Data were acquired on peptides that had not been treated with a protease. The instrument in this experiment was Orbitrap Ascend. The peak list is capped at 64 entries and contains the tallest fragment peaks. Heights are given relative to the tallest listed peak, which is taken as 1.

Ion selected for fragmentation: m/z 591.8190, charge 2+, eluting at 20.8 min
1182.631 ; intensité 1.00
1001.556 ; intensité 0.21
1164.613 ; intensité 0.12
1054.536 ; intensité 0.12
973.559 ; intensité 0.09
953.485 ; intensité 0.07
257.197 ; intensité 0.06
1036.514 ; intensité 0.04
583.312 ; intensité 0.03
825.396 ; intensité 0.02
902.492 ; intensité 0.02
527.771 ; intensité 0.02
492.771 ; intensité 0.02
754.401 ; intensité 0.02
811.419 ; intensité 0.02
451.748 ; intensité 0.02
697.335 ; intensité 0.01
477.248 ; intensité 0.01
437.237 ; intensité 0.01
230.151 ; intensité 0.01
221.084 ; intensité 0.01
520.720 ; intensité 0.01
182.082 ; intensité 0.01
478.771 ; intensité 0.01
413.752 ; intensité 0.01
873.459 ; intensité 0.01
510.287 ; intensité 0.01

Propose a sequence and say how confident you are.
KTKQREMVY, 0.99

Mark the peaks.
m/z 182.082: y1
m/z 230.151: b2
m/z 451.748: b7++
m/z 477.248: y7++
m/z 492.771: b8-NH3++
m/z 527.771: y8++
m/z 583.312: p-NH3++
m/z 697.335: y5
m/z 825.396: y6
m/z 902.492: b7
m/z 953.485: y7
m/z 973.559: a8
m/z 1001.556: b8
m/z 1054.536: y8
m/z 1182.631: p

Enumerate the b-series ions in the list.
b2, b7 and b8.